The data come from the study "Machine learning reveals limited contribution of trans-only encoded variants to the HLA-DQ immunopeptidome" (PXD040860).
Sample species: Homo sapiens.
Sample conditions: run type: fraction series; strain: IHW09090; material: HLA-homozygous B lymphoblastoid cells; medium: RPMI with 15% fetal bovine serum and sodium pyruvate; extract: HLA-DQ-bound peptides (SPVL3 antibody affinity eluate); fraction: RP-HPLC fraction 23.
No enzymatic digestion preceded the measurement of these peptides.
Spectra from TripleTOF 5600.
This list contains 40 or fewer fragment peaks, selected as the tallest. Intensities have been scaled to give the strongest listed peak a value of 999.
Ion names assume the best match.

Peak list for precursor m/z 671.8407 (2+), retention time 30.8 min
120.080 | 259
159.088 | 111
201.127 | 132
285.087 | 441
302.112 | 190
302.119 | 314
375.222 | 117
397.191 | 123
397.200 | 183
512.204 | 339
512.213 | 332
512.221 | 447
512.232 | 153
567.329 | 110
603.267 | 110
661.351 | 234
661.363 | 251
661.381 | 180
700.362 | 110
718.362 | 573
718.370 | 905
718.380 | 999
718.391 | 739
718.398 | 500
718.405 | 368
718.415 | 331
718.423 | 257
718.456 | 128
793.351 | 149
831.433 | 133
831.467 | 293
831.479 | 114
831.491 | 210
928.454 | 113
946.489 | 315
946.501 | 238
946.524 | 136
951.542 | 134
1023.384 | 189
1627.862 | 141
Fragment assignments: 397.191: b3, 512.213: b4, 661.363: y6, 700.362: y7-H2O, 718.380: y7, 831.467: y8, 946.501: y9
Plausible peptides:
1. [Gln->pyro-Glu]-QVWDLGGQTSIR: highly likely, 90%
Elemental formula: C59H91N17O19
Mass error: -0.6 ppm
Intensity explained: 21%
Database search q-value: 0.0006
From protein: ADP-ribosylation factor-like protein 1 (ARL1, P40616)
Taxon: Homo sapiens
Order not shown by the fragments: Q1-W3, G7-R12